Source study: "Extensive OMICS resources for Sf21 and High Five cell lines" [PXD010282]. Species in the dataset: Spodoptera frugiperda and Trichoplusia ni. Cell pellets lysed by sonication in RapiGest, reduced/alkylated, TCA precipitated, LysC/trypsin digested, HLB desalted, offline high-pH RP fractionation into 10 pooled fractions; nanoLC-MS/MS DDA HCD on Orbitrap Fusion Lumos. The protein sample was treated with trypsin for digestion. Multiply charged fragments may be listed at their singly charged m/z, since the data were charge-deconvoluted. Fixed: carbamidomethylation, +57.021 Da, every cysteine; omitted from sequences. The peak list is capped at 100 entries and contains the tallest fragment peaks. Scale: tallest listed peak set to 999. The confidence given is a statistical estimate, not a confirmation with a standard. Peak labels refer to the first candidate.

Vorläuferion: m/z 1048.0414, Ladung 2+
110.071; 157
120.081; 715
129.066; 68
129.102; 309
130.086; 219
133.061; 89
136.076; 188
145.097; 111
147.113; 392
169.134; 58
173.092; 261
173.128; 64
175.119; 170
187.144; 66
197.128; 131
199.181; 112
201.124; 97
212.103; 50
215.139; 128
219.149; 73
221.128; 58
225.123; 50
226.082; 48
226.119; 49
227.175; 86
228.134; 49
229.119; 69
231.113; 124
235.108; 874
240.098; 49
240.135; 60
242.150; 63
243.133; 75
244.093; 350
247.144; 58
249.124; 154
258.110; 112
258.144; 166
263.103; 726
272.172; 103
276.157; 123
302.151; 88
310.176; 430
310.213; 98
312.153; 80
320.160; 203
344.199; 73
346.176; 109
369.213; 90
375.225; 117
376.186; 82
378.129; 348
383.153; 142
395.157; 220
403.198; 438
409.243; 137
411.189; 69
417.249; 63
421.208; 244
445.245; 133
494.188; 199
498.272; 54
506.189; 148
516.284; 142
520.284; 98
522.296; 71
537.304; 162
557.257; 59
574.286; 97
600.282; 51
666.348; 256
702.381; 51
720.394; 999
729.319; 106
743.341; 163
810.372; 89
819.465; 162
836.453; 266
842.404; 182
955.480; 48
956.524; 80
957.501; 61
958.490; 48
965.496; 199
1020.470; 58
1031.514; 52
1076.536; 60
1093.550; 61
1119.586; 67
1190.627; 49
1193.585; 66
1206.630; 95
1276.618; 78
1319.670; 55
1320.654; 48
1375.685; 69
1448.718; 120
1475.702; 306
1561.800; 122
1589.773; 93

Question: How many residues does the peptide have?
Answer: Residue count: 18.

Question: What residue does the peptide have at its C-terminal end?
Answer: Lysine, i.e. K.

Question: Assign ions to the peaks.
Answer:
| m/z | ion |
|---|---|
| 147.113 | y1 +K |
| 276.157 | y2 +E |
| 375.225 | y3 +V |
| 522.296 | y4 +F |
| 720.394 | y6 +PT |
| 819.465 | y7 +V |
| 956.524 | y8 +H |
| 1119.586 | y9 +Y |
| 1190.627 | y10 +A |
| 1319.670 | y11 +E |
| 1448.718 | y12 +E |
| 1561.800 | y13 +L |
| 173.092 | b2 +TA |
| 320.160 | b3 +F |
| 421.208 | b4 +T |
| 1276.618 | b11 |
| 1375.685 | b12 +V |
| 129.102 | y1-H2O |
| 130.086 | y1-NH3 |
| 258.144 | y2-H2O |
| 702.381 | y6-H2O |
| 302.151 | b3-H2O |
| 403.198 | b4-H2O |
| 516.284 | b5-H2O |
| 958.490 | b9-H2O |
| 145.097 | a2 |
| 346.176 | int. PTF |
| 376.186 | int. FVE |
| 445.245 | int. VPTF |
| 574.286 | int. PTFVE |
| 110.071 | H immonium |
| 120.081 | F immonium |
| 136.076 | Y immonium |
| 1320.654 | y11+i |

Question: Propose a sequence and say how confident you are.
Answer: TAFTILEEAYHVPTFVEK
Est. probability: 0.99

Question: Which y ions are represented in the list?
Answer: y1, y2, y3, y4, y6, y7, y8, y9, y10, y11, y12 and y13.

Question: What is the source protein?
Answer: Rapamycin-insensitive companion of mTOR (LOC118281623, A0A9R0E200, Spodoptera frugiperda), residues 903 to 920 (other genes whose proteins hold it: 1).